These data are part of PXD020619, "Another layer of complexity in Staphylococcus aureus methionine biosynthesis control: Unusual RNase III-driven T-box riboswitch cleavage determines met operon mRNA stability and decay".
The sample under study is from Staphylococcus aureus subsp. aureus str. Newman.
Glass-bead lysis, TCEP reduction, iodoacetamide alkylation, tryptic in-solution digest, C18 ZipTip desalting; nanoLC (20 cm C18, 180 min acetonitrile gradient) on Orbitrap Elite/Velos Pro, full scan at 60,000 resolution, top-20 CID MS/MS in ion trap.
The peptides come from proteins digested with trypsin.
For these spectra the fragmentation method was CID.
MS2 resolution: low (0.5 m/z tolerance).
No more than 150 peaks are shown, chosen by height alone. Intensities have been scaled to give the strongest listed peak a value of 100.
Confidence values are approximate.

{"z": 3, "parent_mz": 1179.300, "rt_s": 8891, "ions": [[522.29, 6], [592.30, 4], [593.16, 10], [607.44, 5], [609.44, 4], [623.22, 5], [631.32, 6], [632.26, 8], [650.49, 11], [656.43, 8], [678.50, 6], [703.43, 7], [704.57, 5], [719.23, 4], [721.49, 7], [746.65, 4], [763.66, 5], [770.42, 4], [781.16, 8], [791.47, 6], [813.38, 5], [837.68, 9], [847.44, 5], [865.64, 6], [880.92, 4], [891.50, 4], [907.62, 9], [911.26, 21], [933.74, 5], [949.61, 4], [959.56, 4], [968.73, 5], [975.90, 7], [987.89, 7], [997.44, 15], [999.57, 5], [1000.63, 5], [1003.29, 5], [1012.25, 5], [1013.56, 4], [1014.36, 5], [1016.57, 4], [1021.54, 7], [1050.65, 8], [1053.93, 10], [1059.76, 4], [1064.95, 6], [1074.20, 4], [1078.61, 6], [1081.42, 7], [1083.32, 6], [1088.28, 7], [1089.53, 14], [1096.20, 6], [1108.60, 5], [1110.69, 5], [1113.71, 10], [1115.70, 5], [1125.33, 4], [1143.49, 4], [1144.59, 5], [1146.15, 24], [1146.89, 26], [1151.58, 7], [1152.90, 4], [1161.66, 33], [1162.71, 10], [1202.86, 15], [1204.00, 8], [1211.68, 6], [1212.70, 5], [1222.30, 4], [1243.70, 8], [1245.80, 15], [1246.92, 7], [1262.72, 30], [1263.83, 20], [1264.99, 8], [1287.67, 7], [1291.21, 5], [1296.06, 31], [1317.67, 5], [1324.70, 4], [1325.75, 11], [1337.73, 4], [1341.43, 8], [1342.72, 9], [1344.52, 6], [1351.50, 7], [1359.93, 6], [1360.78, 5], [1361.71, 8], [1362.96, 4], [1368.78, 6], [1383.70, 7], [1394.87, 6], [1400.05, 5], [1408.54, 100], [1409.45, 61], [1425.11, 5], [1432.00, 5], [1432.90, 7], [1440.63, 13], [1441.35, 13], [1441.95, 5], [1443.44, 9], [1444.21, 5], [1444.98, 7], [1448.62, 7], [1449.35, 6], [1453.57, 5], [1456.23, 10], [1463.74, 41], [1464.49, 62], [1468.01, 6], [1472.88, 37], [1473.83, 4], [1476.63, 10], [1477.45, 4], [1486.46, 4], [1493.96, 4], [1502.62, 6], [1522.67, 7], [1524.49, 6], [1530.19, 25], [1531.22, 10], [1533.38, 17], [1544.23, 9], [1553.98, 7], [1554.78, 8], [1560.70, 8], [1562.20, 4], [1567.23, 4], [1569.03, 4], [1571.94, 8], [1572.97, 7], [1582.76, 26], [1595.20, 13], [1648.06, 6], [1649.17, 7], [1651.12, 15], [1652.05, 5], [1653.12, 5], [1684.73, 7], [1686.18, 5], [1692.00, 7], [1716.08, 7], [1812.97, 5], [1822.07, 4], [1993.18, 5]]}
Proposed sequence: VK[Label:13C(6)15N(2)]LEDQPQWINALGDFIQAVPER[Label:13C(6)15N(4)]VDALVMSK[Label:13C(6)15N(2)] 0.50; else VK[Label:13C(6)15N(2)]LEDQPQWLNALGDFIQAVPER[Label:13C(6)15N(4)]VDALVMSK[Label:13C(6)15N(2)] 0.50
Neutral mass: 3534.878 Da
Matched peaks for the first candidate: 1408.54 = y25^2; 1463.74 = y26-18^2 or y26-17^2; 1296.06 = y23^2; 1262.72 = y11; 1582.76 = b14-18 or b28^2; 1530.19 = y27^2; 1146.15 = y21^2; 911.26 = y16^2; 1263.83 = y11+i; 997.44 = y18^2; 1202.86 = y22^2; 1245.80 = b10; 1651.12 = y29^2; 1089.53 = y20^2; 1440.63 = b25^2; 593.16 = b5; 1053.93 = y19^2; 1476.63 = b26^2; 1342.72 = b11-17; 837.68 = y15^2; 656.43 = y6; 781.16 = y14^2; 1361.71 = y12; 1246.92 = b10+i; 1432.90 = y13; 721.49 = b6; 1993.18 = y18